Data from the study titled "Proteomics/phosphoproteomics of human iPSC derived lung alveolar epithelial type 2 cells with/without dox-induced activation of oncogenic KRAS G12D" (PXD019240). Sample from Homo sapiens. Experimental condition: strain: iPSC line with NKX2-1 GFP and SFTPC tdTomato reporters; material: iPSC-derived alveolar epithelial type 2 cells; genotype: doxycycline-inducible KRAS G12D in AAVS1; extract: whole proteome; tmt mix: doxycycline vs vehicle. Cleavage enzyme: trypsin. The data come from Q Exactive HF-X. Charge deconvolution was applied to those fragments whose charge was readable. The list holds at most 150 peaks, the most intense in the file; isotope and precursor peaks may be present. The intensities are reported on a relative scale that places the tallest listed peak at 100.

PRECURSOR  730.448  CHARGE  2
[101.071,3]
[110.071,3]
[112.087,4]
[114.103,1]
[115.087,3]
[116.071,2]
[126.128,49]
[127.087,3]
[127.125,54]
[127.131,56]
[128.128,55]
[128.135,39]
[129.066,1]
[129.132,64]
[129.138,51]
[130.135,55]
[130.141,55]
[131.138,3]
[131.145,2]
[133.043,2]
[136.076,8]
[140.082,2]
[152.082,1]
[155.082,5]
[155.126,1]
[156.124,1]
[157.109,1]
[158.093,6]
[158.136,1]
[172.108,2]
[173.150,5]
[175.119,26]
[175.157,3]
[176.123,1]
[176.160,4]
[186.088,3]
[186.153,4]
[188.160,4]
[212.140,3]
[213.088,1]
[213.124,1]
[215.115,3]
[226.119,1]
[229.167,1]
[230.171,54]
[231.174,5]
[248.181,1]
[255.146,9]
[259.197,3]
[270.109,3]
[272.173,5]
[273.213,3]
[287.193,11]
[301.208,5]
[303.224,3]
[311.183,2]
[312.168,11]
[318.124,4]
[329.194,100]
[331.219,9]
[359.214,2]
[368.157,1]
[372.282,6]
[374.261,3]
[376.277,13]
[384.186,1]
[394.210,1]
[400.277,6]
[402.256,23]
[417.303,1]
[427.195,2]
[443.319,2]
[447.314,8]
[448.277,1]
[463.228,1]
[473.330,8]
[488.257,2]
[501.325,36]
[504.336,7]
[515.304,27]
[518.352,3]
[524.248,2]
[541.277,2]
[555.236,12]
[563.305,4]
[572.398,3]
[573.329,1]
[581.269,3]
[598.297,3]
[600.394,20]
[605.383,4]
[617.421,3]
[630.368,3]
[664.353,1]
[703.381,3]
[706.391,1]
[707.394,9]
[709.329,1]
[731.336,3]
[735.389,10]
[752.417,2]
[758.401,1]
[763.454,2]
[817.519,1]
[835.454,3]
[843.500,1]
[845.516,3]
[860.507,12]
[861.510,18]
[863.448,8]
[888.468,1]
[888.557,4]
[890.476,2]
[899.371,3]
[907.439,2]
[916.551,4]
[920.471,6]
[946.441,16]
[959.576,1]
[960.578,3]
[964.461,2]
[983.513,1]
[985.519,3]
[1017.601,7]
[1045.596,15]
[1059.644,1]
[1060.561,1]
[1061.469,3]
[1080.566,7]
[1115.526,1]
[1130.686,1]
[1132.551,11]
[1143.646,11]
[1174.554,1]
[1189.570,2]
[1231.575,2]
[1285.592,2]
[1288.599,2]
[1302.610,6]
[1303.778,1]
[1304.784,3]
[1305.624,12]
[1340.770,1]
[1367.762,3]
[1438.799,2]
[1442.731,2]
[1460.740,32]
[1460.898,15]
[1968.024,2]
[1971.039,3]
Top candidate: [+229.1629]-TAVVPGTSAAK[+229.1629], firm
Formula: C59[13C]8H116N14[15N]2O19
Calculated mass: 1458.8812 Da
Matched intensity: 53%
Bond coverage: 9 of 10
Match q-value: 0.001
Protein: Armadillo repeat-containing X-linked protein 2 (ARMCX2, Q7L311)
Taxon: Homo sapiens
Assigned peaks:
reporter 126.128
reporter 127.125
reporter 127.131
reporter 128.128
reporter 128.135
reporter 129.132
reporter 129.138
reporter 130.135
reporter 130.141
reporter 131.138
reporter 131.145
intact tag 230.171
intact tag M+1 231.174
a(1) 303.224
b(1) 331.219
a(2) 374.261
y(1) 376.277
b(2) 402.256
y(2) 447.314
a(3) 473.330
b(3) 501.325
y(3) 518.352
a(4) 572.398
b(4) 600.394
y(4) 605.383
y(6) 763.454
y(7) 860.507
y(8) 959.576